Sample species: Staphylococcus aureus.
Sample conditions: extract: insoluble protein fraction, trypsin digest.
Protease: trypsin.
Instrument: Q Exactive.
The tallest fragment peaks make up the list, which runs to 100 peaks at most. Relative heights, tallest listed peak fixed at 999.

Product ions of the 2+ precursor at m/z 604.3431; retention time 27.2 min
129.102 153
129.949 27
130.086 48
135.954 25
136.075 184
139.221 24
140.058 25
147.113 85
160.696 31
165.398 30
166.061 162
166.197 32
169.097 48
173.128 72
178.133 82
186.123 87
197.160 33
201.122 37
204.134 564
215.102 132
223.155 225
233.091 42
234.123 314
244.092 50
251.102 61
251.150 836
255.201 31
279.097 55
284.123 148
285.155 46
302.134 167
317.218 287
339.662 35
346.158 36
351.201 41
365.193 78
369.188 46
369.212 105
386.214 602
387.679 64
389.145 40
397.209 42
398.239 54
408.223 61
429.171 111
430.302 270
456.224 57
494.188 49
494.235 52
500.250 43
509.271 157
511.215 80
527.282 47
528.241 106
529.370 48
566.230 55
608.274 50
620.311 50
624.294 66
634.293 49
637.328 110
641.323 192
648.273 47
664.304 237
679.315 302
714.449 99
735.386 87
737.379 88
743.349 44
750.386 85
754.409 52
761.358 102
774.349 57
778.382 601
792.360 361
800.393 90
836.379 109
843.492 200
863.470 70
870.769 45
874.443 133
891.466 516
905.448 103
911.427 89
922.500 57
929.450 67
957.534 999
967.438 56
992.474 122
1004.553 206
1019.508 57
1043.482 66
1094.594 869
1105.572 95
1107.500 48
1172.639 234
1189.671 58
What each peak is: 129.102: y1-H2O | 130.086: y1-NH3 | 147.113: y1 | 186.123: y2-H2O | 204.134: y2 | 223.155: a2 | 244.092: int. NE | 251.150: b2 | 285.155: int. NAV | 317.218: y3 | 365.193: b3 | 398.239: int. NAVL | 429.171: int. NENA | 430.302: y4 | 494.235: b4 | 529.370: y5 | 608.274: b5 | 679.315: b6 | 714.449: y7 | 750.386: a7 | 761.358: b7-NH3 | 778.382: b7 | 843.492: y8 | 863.470: a8 | 874.443: b8-NH3 | 891.466: b8 | 957.534: y9 | 1004.553: b9 | 1094.594: y10
Candidate: LHNENAVLIGK (99%)
Mods: none | Chemical formula: C53H90N16O16 | Monoisotopic mass: 1206.6721 Da | Precursor error: -0.4 ppm | Share of listed intensity explained: 54% | Neutral mass: 1206.672 Da | Order taken from the database: none
Another precursor seems to contribute: VDSIQYDPNR (2+), giving 215.102: b2 | 302.134: b3 | 386.214: y3 | 664.304: y5 | 792.360: y6 | 905.448: y7 | 992.474: y8 | 1107.500: y9